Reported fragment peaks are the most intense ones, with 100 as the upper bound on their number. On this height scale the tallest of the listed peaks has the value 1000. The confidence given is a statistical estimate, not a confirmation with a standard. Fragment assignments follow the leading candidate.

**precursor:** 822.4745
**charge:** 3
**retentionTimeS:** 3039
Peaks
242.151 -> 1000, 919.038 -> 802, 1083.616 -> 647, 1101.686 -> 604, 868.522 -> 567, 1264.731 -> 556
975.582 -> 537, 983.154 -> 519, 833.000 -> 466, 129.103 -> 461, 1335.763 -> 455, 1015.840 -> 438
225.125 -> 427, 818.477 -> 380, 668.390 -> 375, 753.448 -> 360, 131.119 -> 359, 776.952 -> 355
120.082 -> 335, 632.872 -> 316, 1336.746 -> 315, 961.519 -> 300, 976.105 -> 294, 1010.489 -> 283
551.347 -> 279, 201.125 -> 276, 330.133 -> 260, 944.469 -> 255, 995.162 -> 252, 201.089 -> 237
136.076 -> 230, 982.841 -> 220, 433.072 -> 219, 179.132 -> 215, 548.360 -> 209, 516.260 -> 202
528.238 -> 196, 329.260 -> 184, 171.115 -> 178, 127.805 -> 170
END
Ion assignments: y7+ at 868.52, y14++ at 833.00, y16++ +TA at 919.04, y17++ +L at 975.58, y19++ +SE at 1083.62, b2+ +IS at 201.13, b5+ +VSE at 516.26
Candidate: ISVSELTALNLDDLIVERPVLR (strong, 90%)
Elemental formula: C109H189N29O35 | Calculated mass: 2464.3901 Da | Mass error: +4.7 ppm | Explained intensity: 24% | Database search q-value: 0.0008 | From protein: Uridine kinase (C3Y92_01190, A0A4P6HHG7) | Neutral mass: 2464.402 Da

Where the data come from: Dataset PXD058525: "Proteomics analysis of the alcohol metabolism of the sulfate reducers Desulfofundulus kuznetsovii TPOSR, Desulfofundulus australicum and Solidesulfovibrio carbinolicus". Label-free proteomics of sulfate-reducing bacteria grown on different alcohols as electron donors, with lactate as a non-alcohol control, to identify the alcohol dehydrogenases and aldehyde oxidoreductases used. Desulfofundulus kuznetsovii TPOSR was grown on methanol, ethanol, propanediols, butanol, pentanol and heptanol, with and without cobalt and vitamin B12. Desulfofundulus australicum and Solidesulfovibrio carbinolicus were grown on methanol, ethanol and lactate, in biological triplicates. Mid-exponential cells pelleted, sonicated, reduced (DTT), urea-denatured, acrylamide-alkylated, protein aggregation capture on magnetic beads, on-bead trypsin digestion, C8 cleanup; label-free nLC-MS/MS on Orbitrap Exploris 480. The peptides result from digestion with trypsin. Instrument: Orbitrap Exploris 480; fragmentation: HCD.